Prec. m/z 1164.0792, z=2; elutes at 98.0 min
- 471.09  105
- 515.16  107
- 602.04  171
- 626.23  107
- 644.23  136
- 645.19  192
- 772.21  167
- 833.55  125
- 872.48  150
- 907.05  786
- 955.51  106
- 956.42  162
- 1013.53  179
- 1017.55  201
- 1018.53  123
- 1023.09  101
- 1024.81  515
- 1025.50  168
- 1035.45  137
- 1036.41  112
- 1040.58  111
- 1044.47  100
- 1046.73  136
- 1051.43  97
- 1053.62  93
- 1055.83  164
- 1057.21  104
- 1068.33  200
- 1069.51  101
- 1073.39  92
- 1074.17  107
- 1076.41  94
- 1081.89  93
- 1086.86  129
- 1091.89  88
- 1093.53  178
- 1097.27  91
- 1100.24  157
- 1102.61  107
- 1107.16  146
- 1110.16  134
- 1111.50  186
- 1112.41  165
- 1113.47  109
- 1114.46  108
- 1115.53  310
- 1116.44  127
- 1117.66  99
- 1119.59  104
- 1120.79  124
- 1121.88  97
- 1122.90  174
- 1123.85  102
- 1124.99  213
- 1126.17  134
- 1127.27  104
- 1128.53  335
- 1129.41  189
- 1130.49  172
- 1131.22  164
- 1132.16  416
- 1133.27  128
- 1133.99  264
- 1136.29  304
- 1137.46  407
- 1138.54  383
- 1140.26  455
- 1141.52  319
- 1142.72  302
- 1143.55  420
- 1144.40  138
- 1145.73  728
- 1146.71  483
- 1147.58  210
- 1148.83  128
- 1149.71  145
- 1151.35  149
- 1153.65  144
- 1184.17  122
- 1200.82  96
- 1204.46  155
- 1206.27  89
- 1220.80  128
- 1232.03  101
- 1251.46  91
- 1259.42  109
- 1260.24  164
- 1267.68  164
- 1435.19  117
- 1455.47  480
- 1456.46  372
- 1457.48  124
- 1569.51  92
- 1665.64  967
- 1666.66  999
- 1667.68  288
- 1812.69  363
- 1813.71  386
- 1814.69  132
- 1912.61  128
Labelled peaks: 471.09: y4 | 602.04: y5 | 772.21: y7 | 1013.53: y9 | 1259.42: y11 | 1455.47: y13 | 1665.64: y15 | 833.55: y15++ | 1812.69: y16 | 907.05: y16++ | 956.42: y17++ | 1107.16: y20++ | 515.16: b5 | 872.48: b8 | 1068.33: b10 | 644.23: b6-H2O | 645.19: b6-NH3 | 1051.43: b10-NH3 | 1069.51: b10 13C | 1456.46: y13 13C | 1666.66: y15 13C | 1813.71: y16 13C
Best hit: NSTIVFPLPVDMLQGIMGSNH[Carbamidomethyl]
Certainty: 50%
Also possible: NSTIVFPLPVDMLQGIM[Carbamidomethyl]GSNH (20%)
The fragments leave the site open.
Measured neutral mass: 2326.144 Da

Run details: Enzyme: trypsin. Method used for fragmentation: CID. The fragment scans are low resolution (about ±0.5 m/z).